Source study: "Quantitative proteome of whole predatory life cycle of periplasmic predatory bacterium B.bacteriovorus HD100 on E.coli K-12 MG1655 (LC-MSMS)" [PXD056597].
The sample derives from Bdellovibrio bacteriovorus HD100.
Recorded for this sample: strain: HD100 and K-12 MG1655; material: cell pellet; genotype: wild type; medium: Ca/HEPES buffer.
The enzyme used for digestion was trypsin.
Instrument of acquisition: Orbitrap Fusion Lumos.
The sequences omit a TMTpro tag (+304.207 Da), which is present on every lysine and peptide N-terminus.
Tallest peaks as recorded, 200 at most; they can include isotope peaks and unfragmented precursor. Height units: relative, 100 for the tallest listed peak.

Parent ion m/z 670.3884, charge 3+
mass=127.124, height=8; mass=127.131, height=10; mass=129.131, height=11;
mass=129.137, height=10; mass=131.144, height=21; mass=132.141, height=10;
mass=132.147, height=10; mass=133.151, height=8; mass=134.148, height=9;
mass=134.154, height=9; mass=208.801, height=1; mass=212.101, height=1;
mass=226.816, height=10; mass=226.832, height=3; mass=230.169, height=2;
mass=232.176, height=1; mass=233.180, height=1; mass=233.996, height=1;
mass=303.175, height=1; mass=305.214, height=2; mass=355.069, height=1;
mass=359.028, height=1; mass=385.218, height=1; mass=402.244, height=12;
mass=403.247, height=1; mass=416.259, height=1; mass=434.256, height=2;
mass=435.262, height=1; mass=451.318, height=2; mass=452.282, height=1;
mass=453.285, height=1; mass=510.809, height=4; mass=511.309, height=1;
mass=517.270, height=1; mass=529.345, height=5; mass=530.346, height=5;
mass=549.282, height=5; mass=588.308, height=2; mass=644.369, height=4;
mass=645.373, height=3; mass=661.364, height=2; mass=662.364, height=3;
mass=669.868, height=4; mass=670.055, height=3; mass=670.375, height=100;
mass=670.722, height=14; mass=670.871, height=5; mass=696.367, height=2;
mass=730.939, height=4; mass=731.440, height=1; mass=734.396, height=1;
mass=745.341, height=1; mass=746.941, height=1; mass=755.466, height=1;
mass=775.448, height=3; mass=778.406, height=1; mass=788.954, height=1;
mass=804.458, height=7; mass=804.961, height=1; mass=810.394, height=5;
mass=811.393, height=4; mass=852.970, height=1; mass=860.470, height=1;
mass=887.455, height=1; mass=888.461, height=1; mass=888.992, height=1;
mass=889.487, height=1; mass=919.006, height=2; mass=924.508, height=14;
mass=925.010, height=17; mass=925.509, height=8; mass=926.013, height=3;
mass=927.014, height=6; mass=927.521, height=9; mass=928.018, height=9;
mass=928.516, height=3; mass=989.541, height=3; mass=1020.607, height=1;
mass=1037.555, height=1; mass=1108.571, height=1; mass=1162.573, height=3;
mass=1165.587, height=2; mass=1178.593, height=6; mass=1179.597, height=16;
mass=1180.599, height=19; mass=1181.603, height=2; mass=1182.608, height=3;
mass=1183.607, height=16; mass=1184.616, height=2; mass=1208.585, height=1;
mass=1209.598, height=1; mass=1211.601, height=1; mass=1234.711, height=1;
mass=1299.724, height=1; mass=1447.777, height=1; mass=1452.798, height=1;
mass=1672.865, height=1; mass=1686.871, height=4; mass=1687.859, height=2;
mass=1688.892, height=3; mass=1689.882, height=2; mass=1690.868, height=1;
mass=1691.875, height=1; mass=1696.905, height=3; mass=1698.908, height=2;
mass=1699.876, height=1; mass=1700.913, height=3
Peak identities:
402.244 y_3
517.270 y_4
588.308 y_5
1020.607 y_6
510.809 y_6 2+
1234.711 y_8
730.939 y_10 2+
434.256 b_1
549.282 b_2
662.364 b_3
775.448 b_4
989.541 b_6
746.941 b_8 2+
804.458 b_9 2+
385.218 y_3-NH3
734.396 internal DKAD
305.214 intact tag
127.124 reporter
127.131 reporter
129.131 reporter
129.137 reporter
131.144 reporter
132.141 reporter
132.147 reporter
133.151 reporter
134.148 reporter
134.154 reporter
403.247 y_3 iso1
435.262 b_1 iso1
511.309 y_6 2+ iso1
731.440 y_10 2+ iso1
804.961 b_9 2+ iso1
Peptide candidates:
1) EDLLVDKADLNR (0.99)
Modified residues: only the fixed ones | Elemental formula: C75[13C]14H151N19[15N]4O28 | Intensity explained: 31% | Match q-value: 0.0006 | Taxon: Bdellovibrio bacteriovorus | Order not fixed by the main ion series: V5-D6, L10-R12
Probably co-isolated: FQDDILAGR (2+, m/z 669.87): y_3 303.175, y_4 416.259, y_5 529.345, y_6 644.369, b_4 810.394, y_8 887.455